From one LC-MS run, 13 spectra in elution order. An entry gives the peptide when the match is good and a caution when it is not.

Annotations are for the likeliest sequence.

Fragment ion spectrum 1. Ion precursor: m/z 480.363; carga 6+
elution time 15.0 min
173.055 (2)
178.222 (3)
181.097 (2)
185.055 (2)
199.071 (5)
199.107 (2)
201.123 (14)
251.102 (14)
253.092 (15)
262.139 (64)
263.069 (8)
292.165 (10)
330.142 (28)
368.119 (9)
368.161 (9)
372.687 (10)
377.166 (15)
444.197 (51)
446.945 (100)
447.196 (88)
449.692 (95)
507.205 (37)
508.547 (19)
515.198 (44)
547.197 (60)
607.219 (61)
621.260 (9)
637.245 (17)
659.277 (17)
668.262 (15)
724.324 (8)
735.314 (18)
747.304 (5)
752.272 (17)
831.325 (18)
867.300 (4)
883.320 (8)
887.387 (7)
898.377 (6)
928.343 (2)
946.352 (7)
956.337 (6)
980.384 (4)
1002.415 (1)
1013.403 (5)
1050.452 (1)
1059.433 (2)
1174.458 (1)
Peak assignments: no ion series assigned
Call: none found

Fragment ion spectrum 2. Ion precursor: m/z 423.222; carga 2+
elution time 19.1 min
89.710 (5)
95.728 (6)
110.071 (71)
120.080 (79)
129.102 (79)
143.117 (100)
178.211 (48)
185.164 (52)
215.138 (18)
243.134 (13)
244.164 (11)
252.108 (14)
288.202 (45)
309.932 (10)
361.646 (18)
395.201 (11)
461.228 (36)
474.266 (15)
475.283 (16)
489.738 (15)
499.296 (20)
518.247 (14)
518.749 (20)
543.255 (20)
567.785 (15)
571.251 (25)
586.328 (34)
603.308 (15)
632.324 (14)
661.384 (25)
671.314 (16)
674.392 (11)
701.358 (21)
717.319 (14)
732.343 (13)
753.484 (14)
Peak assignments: {"y(2)": 288.202, "y(4)": 474.266, "y(5)": 603.308, "y(6)": 732.343, "b(2)": 243.134, "a(2)": 215.138}
Call: LEEADLR (85%) or anything else (15%)
Matched intensity: 12%
Cleavages seen: 4 of 6

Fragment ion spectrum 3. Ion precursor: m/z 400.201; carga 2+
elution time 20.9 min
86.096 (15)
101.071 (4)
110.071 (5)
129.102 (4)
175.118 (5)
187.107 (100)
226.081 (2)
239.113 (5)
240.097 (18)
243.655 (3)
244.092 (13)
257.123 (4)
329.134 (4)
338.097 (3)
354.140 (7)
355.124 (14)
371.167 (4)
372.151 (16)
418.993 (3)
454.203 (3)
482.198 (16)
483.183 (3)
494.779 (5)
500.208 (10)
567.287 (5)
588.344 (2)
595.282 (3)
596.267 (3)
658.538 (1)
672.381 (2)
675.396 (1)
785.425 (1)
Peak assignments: {"y(2)": 187.107, "b(2)": 257.123, "b(3)": 372.151, "b(4)": 500.208, "b(2)-H2O": 239.113, "b(2)-NH3": 240.097, "b(3)-H2O": 354.140, "b(3)-NH3": 355.124, "b(4)-H2O": 482.198, "b(4)-NH3": 483.183, "b(5)-H2O": 595.282, "b(5)-NH3": 596.267, "a(1)": 101.071, "internal QD": 244.092, "imm L/I": 86.096}
Call: QQDQIPA (65%) or anything else (35%)

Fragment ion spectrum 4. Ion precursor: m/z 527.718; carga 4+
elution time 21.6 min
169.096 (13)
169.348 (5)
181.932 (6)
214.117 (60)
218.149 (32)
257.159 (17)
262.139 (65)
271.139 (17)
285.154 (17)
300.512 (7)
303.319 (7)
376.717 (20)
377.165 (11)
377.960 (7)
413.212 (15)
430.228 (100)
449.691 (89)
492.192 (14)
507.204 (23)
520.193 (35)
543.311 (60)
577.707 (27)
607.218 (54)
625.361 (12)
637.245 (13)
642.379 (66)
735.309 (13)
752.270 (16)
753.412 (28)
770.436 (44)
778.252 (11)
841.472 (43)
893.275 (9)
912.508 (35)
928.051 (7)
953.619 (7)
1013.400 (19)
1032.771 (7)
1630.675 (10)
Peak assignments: no ion series assigned
Call: unknown
A peptide near this m/z would explain some peaks: AAAAQVLPDAK [z=2] - b(3) 214.117, y(2) 218.149, b(4) 285.154, b(5) 413.212, y(4) 430.228, y(5) 543.311, y(6) 642.379, y(7) 770.436, y(8) 841.472, y(9) 912.508

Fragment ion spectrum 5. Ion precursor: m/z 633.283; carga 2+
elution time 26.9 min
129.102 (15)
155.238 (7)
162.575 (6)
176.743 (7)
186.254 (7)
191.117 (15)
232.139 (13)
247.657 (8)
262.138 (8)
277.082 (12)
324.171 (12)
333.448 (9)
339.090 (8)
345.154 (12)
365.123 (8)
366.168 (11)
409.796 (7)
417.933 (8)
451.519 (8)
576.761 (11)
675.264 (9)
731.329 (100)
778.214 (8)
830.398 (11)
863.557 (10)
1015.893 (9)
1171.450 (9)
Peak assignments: {"y(2)": 232.139, "y(7)": 731.329, "y(7)²⁺": 366.168, "y(8)": 830.398, "a(2)": 191.117}
Call: AFGC(cam)VPTDADGR (75%) or anything else (25%)

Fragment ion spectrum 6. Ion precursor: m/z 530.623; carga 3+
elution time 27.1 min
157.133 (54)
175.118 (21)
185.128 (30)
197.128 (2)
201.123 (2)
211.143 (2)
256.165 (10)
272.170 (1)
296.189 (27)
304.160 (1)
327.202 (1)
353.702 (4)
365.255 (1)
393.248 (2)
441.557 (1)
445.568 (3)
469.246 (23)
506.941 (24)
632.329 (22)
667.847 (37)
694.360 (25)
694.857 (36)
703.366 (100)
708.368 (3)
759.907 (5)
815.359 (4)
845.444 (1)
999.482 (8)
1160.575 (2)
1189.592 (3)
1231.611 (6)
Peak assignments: {"y(1)": 175.118, "y(10)²⁺": 632.329, "y(11)²⁺": 667.847, "y(11)³⁺": 445.568, "y(12)²⁺": 703.366, "y(12)³⁺": 469.246, "b(2)": 185.128, "b(3)": 256.165, "b(4)": 327.202, "b(13)²⁺": 708.368, "y(12)-H2O²⁺": 694.360, "y(12)-NH3²⁺": 694.857, "a(2)": 157.133, "internal TV": 201.123, "internal LP": 211.143}
Call: LAAARLPETETVYR (25%) or anything else (75%)

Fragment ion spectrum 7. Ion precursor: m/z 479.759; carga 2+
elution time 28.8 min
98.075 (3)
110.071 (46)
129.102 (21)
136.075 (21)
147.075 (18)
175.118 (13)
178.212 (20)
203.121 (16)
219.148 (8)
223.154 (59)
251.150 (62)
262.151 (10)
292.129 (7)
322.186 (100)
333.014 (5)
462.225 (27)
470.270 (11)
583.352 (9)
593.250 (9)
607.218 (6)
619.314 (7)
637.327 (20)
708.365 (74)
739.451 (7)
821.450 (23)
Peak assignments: {"y(1)": 175.118, "y(2)": 322.186, "y(6)": 708.365, "y(7)": 821.450, "b(2)": 251.150, "b(6)": 637.327, "b(6)-H2O": 619.314, "a(2)": 223.154, "imm H": 110.071}
Call: HLGLTDFR (80%) or anything else (20%)

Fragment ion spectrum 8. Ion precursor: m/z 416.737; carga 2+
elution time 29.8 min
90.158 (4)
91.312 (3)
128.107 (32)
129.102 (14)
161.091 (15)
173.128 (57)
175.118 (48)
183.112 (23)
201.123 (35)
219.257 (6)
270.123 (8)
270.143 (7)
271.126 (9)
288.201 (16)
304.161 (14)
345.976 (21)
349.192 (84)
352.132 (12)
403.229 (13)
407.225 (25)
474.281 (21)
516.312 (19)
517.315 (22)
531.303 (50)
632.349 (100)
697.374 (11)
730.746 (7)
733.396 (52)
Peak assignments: {"y(1)": 175.118, "y(2)": 288.201, "y(3)": 474.281, "y(4)": 531.303, "y(5)": 632.349, "y(6)": 733.396, "b(2)": 201.123, "b(2)-H2O": 183.112, "a(2)": 173.128}
Call: VTTGWLR (98%)
Matched intensity: 55%
Cleavages seen: 6 of 6

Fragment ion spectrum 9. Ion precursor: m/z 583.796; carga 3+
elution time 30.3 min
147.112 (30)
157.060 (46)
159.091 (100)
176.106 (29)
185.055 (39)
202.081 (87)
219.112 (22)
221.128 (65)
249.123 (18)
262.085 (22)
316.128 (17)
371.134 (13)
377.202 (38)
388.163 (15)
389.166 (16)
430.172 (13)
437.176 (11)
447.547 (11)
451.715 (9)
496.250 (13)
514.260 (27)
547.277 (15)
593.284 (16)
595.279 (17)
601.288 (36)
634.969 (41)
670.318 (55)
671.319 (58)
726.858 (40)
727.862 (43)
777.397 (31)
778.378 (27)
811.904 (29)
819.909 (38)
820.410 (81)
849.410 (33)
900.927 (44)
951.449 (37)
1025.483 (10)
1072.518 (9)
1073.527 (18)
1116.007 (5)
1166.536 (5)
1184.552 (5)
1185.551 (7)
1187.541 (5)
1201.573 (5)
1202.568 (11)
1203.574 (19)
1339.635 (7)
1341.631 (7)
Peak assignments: no ion series assigned
Call: none found

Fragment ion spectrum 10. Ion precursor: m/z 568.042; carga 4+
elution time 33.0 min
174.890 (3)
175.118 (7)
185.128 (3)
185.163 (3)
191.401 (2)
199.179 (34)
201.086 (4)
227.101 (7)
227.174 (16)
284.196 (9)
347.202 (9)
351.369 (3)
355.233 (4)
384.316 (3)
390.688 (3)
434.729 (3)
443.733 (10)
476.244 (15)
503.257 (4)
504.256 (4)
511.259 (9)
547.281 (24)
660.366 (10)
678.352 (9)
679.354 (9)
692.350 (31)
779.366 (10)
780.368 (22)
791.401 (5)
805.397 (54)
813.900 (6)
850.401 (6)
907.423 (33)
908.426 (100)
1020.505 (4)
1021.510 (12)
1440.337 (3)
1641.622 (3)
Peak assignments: {"y(1)": 175.118, "y(3)": 347.202, "y(4)": 476.244, "y(5)": 547.281, "y(6)": 660.366, "y(8)²⁺": 443.733, "b(14)²⁺": 692.350, "b(16)²⁺": 805.397, "y(8)-H2O²⁺": 434.729}
Call: GRGAELAETAREAAPELAETAR (90%)
Matched intensity: 33%
Cleavages seen: 6 of 21
Likely also present: ILGAFEQAER [z=2] - b(2) 227.174, b(3) 284.196, b(4) 355.233, y(4) 503.257, y(6) 779.366, y(7) 850.401, y(8) 907.423, y(9) 1020.505

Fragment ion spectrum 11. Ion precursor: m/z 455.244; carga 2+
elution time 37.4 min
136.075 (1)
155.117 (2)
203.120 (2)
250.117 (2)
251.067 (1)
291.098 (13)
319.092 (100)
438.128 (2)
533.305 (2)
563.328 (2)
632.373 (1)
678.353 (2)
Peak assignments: {"b(5)": 563.328, "b(6)": 678.353, "imm Y": 136.075}
Call: VYKATDGR (40%) or anything else (60%)

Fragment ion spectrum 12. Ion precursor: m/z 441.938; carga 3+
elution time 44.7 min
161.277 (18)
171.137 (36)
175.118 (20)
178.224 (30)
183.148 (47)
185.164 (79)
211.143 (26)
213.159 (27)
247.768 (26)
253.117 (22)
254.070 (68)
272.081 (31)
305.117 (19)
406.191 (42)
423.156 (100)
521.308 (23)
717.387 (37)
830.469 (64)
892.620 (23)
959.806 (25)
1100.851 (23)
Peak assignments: {"y(1)": 175.118, "y(6)": 717.387, "y(7)": 830.469, "b(2)": 213.159, "a(2)": 185.164}
Call: VIAPLLDELGKR (90%)
Matched intensity: 29%
Cleavages seen: 4 of 11

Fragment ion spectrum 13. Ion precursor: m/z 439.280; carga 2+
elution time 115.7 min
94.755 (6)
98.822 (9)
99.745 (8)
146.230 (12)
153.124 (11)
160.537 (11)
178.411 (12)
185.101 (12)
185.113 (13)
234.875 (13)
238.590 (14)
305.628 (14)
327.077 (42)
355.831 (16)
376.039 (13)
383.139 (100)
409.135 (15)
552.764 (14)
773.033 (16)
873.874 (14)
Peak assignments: no ion series assigned
Call: unknown

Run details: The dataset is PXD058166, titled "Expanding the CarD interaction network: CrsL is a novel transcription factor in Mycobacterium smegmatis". The analysed material came from Mycolicibacterium smegmatis. Conditions of this sample: material: cells; genotype: ApeB-FLAG; treatment: anhydrotetracycline induction; dose: 10 ng/mL anhydrotetracycline; time: stationary phase (24 h); medium: Middlebrook 7H9 with 0.2% glycerol and 0.05% Tween 80; extract: anti-FLAG immunoprecipitation eluate. The proteins had been digested by trypsin. The instrument in this experiment was Orbitrap Fusion Lumos; ions were fragmented by HCD.